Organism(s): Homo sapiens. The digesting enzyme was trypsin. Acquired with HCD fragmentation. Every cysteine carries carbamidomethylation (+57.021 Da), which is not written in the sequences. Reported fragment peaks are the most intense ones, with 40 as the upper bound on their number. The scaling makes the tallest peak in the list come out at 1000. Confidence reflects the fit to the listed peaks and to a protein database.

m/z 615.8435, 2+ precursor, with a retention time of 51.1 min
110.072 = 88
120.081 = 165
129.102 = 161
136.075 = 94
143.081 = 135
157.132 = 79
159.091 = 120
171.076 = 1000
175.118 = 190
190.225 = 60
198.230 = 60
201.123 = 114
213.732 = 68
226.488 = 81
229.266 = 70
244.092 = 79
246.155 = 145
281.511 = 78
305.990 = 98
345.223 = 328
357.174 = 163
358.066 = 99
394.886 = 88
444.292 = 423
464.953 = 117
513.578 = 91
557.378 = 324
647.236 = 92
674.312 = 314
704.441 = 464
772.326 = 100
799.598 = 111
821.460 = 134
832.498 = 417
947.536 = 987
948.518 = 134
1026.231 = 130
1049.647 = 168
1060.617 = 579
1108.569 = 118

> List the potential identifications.
* [+42.0106]-QIDQFLVVAR, 99%

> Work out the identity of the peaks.
175.118 [y1] | 246.155 [y2] | 345.223 [y3] | 444.292 [y4] | 557.378 [y5] | 704.441 [y6] | 832.498 [y7] | 947.536 [y8] | 1060.617 [y9] | 171.076 [b1] | 674.312 [b5] | 143.081 [a1] | 244.092 [DQ internal] | 357.174 [IDQ internal] | 120.081 [imm(F)]

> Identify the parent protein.
Metastasis-associated protein MTA1 (MTA1, Q13330), residues 209 to 218; the same sequence is also encoded elsewhere (other genes: 2).

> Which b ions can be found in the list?
b1 and b5.

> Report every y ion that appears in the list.
y1, y2, y3, y4, y5, y6, y7, y8 and y9.